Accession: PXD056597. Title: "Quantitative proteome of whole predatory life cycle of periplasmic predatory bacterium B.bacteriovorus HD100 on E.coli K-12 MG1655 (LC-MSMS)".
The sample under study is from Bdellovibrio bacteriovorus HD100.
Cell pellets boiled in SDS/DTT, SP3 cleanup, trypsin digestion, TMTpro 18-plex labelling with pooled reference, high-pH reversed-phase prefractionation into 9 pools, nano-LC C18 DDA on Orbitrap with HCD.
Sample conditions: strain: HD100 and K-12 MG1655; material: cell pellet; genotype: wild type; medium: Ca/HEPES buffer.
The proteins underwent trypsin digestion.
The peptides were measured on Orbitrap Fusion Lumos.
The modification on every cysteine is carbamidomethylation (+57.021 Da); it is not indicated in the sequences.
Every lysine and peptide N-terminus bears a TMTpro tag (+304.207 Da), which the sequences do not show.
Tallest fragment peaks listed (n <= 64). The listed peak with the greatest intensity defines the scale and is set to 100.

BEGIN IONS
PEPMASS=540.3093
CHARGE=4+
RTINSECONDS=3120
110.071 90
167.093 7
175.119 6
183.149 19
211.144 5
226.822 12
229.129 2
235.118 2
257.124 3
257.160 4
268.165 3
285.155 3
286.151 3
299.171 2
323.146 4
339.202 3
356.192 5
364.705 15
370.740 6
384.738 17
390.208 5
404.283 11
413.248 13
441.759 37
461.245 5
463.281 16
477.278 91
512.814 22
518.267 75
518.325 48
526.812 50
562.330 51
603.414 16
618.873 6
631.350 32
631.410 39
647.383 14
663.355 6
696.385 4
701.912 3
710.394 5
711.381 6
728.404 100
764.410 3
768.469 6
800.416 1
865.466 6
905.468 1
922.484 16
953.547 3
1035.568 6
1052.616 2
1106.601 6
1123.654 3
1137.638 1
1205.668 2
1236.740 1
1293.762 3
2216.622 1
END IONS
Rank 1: VNIHGGAVAIGHPIGASGAR (prob. 99%)
Modified residues: only the fixed ones; Calculated monoisotopic mass: 2157.2092 Da; Error: -0.5 ppm; Matched intensity: 91%; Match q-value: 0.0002; Source protein: Probable acetyl-CoA acetyltransferase (Bd2095, Q6MLB9); Taxon: Bdellovibrio bacteriovorus; Measured neutral mass: 2157.208 Da; Residues the ladder does not order: S17-A19
Peak identities: 110.071 Imm-H | 175.119 y1 | 183.149 internal-PI-CO | 211.144 internal-PI | 229.129 y2-NH3 | 235.118 internal-HP | 268.165 internal-PIG | 285.155 internal-GGAV | 286.151 y3-NH3 | 299.171 internal-GAVA | 323.146 internal-HGGA | 339.202 internal-PIGA | 356.192 y8-NH3++ | 364.705 y8++ | 384.738 b4++ | 390.208 y4 | 404.283 b1 | 413.248 b5++ | 441.759 b6++ | 461.245 y5 | 477.278 b7++ | 518.267 y6 | 518.325 b2 | 526.812 b8++ | 562.330 b9++ | 603.414 a3 | 618.873 b10++ | 631.350 y7 | 631.410 b3 | 647.383 b11++ | 710.394 y8-H2O | 711.381 y8-NH3 | 728.404 y8 | 764.410 y17++ | 768.469 b4 | 865.466 y9 | 922.484 y10 | 953.547 b7 | 1035.568 y11 | 1052.616 b8 | 1106.601 y12 | 1123.654 b9 | 1205.668 y13 | 1236.740 b10 | 1293.762 b11